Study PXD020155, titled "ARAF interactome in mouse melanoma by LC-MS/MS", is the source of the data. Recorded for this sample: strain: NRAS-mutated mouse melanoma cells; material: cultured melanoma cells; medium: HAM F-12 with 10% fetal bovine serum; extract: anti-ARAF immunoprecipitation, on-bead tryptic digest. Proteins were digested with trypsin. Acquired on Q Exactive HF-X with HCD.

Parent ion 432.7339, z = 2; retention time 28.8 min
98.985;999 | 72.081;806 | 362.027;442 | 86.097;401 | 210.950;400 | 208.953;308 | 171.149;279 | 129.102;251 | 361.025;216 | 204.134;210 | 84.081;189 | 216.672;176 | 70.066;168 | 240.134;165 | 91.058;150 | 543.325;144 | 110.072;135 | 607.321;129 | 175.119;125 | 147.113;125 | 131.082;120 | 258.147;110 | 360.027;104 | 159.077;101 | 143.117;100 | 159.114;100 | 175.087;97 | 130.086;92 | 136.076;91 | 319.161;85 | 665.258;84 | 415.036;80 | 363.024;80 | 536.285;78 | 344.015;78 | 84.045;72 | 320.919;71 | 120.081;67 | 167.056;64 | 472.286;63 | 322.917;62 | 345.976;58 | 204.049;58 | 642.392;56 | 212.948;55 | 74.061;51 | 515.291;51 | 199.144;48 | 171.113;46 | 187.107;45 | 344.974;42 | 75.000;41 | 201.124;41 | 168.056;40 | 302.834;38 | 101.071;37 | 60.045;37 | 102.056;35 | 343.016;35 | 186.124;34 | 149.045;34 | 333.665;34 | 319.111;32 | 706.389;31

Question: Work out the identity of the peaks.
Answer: 175.12 y_1, 536.29 y_4, 607.32 y_5, 706.39 y_6, 159.08 b_2, 258.15 b_3, 472.29 y_4-CH4SO, 543.33 y_5-CH4SO, 642.39 y_6-CH4SO, 240.13 b_3-H2O, 131.08 a_2, 60.05 Imm-S, 72.08 Imm-V, 74.06 Imm-T, 86.10 Imm-L/I

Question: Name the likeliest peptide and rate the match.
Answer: ASVATLM(+15.99)R, very strong

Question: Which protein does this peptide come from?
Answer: Unconventional myosin-Ib (Myo1b, P46735), residues 576 to 583.